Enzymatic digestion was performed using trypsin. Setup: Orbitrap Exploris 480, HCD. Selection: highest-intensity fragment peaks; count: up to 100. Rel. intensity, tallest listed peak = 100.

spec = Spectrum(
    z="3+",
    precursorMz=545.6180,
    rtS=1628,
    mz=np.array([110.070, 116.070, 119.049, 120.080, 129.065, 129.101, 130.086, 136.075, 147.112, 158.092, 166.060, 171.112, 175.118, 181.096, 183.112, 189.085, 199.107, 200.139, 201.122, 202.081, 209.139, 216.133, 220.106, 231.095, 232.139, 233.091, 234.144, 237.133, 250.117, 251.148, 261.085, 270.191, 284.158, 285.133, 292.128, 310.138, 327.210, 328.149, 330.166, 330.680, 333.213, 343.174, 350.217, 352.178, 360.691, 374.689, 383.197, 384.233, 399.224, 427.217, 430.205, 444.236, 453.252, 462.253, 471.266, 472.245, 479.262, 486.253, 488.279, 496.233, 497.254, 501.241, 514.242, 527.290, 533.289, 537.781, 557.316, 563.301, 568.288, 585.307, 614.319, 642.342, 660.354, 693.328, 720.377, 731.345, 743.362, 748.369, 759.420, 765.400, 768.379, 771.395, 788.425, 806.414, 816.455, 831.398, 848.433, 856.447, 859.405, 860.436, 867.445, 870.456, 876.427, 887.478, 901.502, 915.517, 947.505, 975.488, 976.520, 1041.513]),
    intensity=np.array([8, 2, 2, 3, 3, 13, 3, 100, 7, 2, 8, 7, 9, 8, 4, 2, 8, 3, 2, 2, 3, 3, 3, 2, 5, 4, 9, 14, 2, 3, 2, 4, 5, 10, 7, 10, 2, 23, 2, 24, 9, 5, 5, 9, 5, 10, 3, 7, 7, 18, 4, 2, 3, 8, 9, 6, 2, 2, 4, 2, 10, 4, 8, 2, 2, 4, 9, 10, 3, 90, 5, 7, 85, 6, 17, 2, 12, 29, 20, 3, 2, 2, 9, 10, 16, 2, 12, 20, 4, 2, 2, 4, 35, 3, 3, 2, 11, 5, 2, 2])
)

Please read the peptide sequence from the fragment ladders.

Precursor (3+) at m/z 545.6180: neutral mass 1633.832 Da.

Take water plus a proton (19.018) as the start and read the y series from the C-terminus:
y1 147.112: +128.094 = K
y2 234.144: +87.032 = S
y3 333.213: +99.069 = V
y4 462.253: +129.040 = E
y5 563.301: +101.048 = T
y6 660.354: +97.053 = P
y7 759.420: +99.066 = V
y8 887.478: +128.058 = Q
The gap from the last y ion to the whole peptide (MH+) is 747.36, which corresponds to a stretch of undetermined residues

b ladder, starting at 1.007 for a proton, read from the N-terminus:
b2 270.191: +269.184 = perhaps L/I + R (order unknown)
b3 327.210: +57.019 = G
b4 384.233: +57.023 = G
b5 471.266: +87.033 = S
b6 585.307: +114.041 = N
b7 748.369: +163.062 = Y
b8 876.427: +128.058 = Q
b9 975.488: +99.061 = V

Putting the steps together: {269.184}GGSNYQVPTEVSK. This is not a full sequence.

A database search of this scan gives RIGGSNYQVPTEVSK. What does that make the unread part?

269.184 = RI (calculated 269.185)
Its calculated mass is 1633.842 Da, and the precursor gives 1633.832.

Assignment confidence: 99%
Fragment matches: 147.112 y1; 234.144 y2; 333.213 y3; 462.253 y4; 563.301 y5; 660.354 y6; 330.680 y6++; 759.420 y7; 887.478 y8; 270.191 b2; 327.210 b3; 384.233 b4; 471.266 b5; 585.307 b6; 748.369 b7; 374.689 b7++; 876.427 b8; 975.488 b9; 129.101 y1-H2O; 130.086 y1-NH3; 216.133 y2-H2O; 642.342 y6-H2O; 870.456 y8-NH3; 453.252 b5-H2O; 731.345 b7-NH3; 859.405 b8-NH3; 430.205 b8-NH3++; 557.316 a6; 720.377 a7; 848.433 a8; 947.505 a9; 171.112 internal-IG; 181.096 internal-PT-H2O; 199.107 internal-PT; 202.081 internal-SN; 231.095 internal-TE; 292.128 internal-YQ; 310.138 internal-PTE-H2O; 328.149 internal-PTE; 330.166 internal-TEV; 427.217 internal-VPTE; 136.075 imm. Y